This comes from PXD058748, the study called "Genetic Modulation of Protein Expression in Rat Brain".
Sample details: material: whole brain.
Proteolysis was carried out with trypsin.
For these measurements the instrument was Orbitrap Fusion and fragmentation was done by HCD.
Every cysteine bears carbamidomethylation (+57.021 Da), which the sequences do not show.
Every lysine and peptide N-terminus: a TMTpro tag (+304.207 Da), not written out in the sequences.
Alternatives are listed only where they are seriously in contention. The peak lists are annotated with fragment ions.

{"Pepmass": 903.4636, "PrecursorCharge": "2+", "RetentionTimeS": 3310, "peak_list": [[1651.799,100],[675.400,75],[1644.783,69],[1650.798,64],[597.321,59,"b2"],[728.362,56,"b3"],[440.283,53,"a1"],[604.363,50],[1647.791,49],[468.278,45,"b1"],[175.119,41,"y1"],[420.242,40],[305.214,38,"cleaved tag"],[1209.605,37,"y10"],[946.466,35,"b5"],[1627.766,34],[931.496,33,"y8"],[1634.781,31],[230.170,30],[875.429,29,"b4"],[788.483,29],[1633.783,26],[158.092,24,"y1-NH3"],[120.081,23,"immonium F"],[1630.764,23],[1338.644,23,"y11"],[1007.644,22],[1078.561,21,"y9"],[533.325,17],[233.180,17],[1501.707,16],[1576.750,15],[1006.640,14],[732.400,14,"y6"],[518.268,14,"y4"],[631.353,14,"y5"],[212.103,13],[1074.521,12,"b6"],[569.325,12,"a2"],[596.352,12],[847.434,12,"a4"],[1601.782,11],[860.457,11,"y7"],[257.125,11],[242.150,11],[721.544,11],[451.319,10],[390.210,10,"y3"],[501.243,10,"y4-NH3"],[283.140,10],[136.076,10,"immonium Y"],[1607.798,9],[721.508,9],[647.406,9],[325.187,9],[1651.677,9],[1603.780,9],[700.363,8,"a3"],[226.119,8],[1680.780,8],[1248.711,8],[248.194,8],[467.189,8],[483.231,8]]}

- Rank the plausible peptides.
  YEMFAQTLQQSR
Reliability: near certain, 99%

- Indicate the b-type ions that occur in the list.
  b1, b2, b3, b4, b5 and b6.

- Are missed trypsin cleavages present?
  None were missed.